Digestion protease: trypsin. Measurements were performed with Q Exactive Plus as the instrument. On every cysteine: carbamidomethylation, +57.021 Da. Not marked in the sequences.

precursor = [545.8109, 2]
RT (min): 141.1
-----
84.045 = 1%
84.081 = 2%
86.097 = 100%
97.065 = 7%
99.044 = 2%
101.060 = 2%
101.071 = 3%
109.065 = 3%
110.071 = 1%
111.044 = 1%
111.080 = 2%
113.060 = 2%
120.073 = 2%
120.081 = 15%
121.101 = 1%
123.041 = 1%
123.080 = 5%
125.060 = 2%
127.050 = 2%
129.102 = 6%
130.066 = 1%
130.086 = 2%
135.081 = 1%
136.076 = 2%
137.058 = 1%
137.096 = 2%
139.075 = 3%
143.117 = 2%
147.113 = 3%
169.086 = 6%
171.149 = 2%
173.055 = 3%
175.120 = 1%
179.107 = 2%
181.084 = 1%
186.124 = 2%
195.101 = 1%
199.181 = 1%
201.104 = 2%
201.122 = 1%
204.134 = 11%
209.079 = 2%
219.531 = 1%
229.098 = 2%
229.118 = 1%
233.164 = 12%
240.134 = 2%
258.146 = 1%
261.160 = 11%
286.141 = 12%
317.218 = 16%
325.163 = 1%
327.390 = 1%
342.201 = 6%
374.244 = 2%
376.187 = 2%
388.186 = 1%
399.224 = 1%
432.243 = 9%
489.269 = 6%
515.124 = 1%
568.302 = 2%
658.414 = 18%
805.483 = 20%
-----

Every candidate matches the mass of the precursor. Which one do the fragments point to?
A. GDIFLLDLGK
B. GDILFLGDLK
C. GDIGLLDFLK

GDIFLLDLGK, candidate A. b and y ions with a match: 8 for A, 6 for B and 4 for C.

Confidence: 0.99
Fragment matches:
imm L/I: 86.097
y7: 805.483
y6: 658.414
y3: 317.218
imm F: 120.081
b3: 286.141
int IF-CO: 233.164
y2: 204.134
int IF: 261.160
y4: 432.243
int LLD: 342.201
int DIFL: 489.269
y1-H2O: 129.102
y1: 147.113
b2: 173.055
imm K-NH3: 84.081
y1-NH3: 130.086
y2-H2O: 186.124
int IFL: 374.244
int DIF: 376.187
int DI: 229.118
int DI-CO: 201.122
int LDLG: 399.224
a3: 258.146